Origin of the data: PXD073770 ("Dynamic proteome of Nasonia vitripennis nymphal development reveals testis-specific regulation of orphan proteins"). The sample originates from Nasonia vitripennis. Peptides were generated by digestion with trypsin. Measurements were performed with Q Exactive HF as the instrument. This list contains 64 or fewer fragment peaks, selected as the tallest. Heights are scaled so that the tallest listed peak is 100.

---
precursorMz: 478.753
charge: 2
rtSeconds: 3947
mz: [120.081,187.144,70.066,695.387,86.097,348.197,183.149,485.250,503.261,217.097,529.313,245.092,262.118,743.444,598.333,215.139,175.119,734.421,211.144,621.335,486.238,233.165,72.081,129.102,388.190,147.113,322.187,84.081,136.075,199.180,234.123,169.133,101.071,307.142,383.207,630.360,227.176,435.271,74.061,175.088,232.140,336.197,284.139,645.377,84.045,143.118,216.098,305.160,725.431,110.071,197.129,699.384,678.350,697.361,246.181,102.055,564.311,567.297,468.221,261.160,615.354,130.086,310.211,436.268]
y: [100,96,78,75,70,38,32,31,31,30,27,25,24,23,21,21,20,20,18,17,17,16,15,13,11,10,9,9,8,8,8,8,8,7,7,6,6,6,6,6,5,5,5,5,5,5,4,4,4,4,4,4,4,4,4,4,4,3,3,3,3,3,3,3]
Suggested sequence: FNPLYFR
Chance of being right: 99%
Modifications: none
Monoisotopic mass: 955.4916 Da
Species: Nasonia vitripennis
Measured neutral mass: 955.491 Da
Order not shown by the fragments: F1-N2
Fragment matches: [(70.066, "imm. P"), (86.097, "imm. L/I"), (120.081, "imm. F"), (136.075, "imm. Y"), (175.119, "y1"), (183.149, "PL-28 internal"), (211.144, "PL internal"), (234.123, "a2"), (245.092, "b2-17"), (262.118, "b2"), (305.160, "y2-17"), (322.187, "y2"), (348.197, "y5^2+"), (468.221, "y3-17"), (485.250, "y3"), (598.333, "y4"), (695.387, "y5")]